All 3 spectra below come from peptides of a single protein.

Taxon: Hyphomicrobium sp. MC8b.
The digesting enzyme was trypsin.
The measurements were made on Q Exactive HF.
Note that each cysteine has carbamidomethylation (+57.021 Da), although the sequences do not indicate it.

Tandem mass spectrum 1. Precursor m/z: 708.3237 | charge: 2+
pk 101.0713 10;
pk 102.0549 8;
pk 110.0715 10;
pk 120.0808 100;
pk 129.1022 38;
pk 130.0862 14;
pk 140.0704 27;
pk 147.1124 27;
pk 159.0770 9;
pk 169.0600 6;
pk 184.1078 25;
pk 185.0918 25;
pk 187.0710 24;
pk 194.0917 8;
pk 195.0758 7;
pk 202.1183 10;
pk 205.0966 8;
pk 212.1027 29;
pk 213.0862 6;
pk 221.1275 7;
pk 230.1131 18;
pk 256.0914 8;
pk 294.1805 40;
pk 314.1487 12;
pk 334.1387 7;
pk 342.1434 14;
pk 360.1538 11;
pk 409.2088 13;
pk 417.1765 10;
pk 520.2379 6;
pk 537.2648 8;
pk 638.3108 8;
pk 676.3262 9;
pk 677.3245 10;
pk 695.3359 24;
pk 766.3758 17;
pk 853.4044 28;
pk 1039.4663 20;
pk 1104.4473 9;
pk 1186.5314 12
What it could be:
- QTFGESAGTQDFK (prob. 99%)
Identified fragments:
imm. F 120.08
y2 294.18
y1-H2O 129.10
b2-H2O 212.10
y8 853.40
y1 147.11
y6 695.34
internal GE 187.07
y10 1039.47
b2 230.11
y7 766.38
y1-NH3 130.09
y3 409.21
y11 1186.53
b3-NH3 360.15
b4-NH3 417.18
a2 202.12
y6-H2O 677.32
a1 101.07
b11-H2O 1104.45
internal SA 159.08
y5 638.31
internal FG 205.10
y4 537.26
imm. E 102.05
internal FGE 334.14
b2-NH3 213.09
internal GE-H2O 169.06
y10²⁺ 520.24

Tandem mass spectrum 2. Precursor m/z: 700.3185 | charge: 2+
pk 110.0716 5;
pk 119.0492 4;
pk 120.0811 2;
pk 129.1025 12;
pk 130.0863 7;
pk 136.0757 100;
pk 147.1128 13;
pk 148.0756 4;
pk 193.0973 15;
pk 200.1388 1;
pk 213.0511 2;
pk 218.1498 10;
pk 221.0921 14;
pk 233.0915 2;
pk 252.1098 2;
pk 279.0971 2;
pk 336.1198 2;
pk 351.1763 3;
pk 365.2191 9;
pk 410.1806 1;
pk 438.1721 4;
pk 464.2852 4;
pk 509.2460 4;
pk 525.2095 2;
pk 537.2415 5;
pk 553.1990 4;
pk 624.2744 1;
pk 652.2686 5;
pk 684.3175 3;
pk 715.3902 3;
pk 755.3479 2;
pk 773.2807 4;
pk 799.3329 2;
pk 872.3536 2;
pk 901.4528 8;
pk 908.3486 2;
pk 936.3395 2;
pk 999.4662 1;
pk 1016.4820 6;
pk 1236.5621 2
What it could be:
- YGYDGENHVFAK (prob. 99%)
Identified fragments:
imm. Y 136.08
a2 193.10
b2 221.09
y1 147.11
y1-H2O 129.10
y2 218.15
y3 365.22
y8 901.45
y1-NH3 130.09
y9 1016.48
imm. H 110.07
y4 464.29
internal GENH 438.17
internal NHV 351.18
y6 715.39
internal NH 252.11
y11 1236.56
b8 936.34
imm. F 120.08
a8 908.35
internal GYD 336.12
internal YD 279.10
y2-H2O 200.14
y9-NH3 999.47

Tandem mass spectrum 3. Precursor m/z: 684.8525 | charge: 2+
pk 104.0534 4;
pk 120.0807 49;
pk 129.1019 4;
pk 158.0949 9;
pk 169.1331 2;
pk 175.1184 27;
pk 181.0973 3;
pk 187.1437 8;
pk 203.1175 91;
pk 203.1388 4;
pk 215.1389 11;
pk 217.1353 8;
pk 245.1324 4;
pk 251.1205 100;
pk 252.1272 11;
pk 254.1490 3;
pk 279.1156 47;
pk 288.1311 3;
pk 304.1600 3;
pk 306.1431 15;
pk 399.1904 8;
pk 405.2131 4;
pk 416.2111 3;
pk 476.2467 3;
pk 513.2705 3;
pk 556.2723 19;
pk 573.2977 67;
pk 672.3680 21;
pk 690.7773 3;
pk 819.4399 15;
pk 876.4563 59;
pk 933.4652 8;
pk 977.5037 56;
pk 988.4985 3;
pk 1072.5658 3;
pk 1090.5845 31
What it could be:
- FMLTGFVPTAER (prob. 99%)
Identified fragments:
a2 251.12
y5 573.30
y8 876.46
y9 977.50
imm. F 120.08
b2 279.12
y10 1090.58
y1 175.12
y6 672.37
y5-NH3 556.27
internal TGF 306.14
y7 819.44
internal LT 215.14
y1-NH3 158.09
internal LT-CO 187.14
internal ML-CO 217.14
imm. M 104.05
internal TGFV 405.21
internal ML 245.13
y10-H2O 1072.57
y4 476.25
internal TGF-H2O 288.13
y2 304.16

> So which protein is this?
Formate dehydrogenase alpha subunit (SAMN04488557_0828, A0A1I7MZ81, Hyphomicrobium facile).

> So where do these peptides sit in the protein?
YGYDGENHVFAK (151-162), QTFGESAGTQDFK (404-416), FMLTGFVPTAER (813-824).

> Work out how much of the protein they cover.
In residues: 37 of 972, or 4%.